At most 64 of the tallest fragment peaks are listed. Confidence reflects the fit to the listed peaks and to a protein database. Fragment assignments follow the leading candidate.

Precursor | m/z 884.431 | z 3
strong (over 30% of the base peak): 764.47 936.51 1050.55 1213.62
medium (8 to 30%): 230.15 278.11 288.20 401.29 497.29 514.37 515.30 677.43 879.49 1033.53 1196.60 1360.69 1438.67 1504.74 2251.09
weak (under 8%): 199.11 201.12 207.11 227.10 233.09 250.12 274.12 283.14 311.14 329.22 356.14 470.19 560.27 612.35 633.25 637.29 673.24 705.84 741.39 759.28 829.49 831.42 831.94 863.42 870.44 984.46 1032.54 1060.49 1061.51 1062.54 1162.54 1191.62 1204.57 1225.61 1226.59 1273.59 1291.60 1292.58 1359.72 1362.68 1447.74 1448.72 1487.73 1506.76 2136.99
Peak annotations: y2 at 288.20, y3 at 401.29, y4 at 514.37, y5 at 677.43, y6 at 764.47, y7 at 879.49, y8 at 936.51, y9 at 1050.55, y10 at 1213.62, y11 at 1360.69, y12 at 1447.74, y13 at 1504.74, y18 at 2136.99, b2 at 201.12, b3 at 329.22, b4 at 515.30, b5 at 612.35, b6 at 741.39, b7 at 870.44, b10 at 1204.57, b11 at 1291.60, b12 at 1438.67, y9-18 at 1032.54, y9-17 at 1033.53, y10-17 at 1196.60, y18-17^2 at 1060.49, b4-18 at 497.29, b11-18 at 1273.59, b11-18^2 at 637.29, internal PE-28 at 199.11, internal PE at 227.10, internal TK at 230.15, internal NY-28 at 250.12, internal NY at 278.11, internal FY-28 at 283.14, internal FY at 311.14, internal PEE at 356.14, internal PEEN at 470.19, internal PEENY at 633.25
Top candidate: VTKWPEENYGSFYNGDSYIILR (0.99)
PTMs: none
Formula: C123H175N29O37
Matched intensity: 85%
Backbone bonds with an ion: 18 of 21
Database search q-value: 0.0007
Protein match: Gelsolin-like domain-containing protein (NEMVEDRAFT_v1g243391, A7S7K4)
Position in protein: 58-79
Protein's organism: Nematostella vectensis
Observed mass: 2650.271 Da
Order not fixed by the main ion series: V1-T2, N8-Y9, L21-R22

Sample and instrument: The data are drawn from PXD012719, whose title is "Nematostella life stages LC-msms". Source species: Nematostella vectensis. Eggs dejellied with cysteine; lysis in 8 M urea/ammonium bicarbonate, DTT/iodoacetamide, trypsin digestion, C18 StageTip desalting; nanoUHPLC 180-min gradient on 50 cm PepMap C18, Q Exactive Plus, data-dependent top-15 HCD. Digestion enzyme: trypsin. Where isotope peaks gave a fragment's charge, it was converted to its singly charged m/z.